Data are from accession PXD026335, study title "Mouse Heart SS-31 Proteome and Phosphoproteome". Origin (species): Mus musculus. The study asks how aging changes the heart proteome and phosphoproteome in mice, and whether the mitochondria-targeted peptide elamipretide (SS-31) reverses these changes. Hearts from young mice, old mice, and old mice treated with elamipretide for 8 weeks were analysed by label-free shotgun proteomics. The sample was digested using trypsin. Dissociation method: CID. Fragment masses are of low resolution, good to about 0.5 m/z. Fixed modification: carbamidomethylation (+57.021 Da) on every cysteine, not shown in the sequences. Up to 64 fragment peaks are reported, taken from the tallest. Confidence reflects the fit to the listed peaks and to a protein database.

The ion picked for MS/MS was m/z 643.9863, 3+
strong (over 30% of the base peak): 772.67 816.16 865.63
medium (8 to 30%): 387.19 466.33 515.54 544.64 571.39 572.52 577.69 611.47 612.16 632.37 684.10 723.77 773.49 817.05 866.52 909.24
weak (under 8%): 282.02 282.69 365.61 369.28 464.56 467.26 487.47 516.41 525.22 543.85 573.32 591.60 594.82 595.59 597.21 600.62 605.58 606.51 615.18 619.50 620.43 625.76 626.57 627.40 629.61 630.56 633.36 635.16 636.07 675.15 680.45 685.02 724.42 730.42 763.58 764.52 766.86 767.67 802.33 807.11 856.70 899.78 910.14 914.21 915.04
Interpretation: LSVSPSTDGLRSPS[+79.9663]PPPR, 95%
Formula: C79H133N24O30P
Theoretical neutral mass: 1928.9357 Da
Intensity explained: 64%
Precursor neutral mass: 1928.937 Da
Cleavage: one end was not made by the enzyme
Ion assignments: 387.19 = b4 | 466.33 = y4 | 467.26 = y4 iso1 | 515.54 = y14+++ | 543.85 = y9++ | 544.64 = y15+++ or y16-H3PO4+++ | 571.39 = b6 | 577.69 = y16+++ | 611.47 = p-H3PO4+++ | 632.37 = y6-H3PO4 | 680.45 = y12++ | 684.10 = b14-H3PO4++ | 730.42 = y6 | 772.67 = y14++ | 816.16 = y15++ | 865.63 = y16++ | 909.24 = y17++